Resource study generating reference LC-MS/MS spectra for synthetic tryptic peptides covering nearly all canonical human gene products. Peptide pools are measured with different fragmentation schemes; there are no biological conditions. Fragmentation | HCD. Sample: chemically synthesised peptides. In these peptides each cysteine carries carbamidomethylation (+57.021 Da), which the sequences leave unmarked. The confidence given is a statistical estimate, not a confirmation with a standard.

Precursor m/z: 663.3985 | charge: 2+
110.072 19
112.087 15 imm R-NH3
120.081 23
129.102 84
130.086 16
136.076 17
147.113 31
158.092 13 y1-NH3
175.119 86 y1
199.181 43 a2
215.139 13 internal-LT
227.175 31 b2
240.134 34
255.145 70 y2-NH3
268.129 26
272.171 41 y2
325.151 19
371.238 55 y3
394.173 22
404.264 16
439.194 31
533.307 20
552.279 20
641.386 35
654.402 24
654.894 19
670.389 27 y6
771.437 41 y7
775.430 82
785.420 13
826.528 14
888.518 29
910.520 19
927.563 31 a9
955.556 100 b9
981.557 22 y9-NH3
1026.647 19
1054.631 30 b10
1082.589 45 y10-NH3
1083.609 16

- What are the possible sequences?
  LLTARTGIEVPR (prob. 0.99)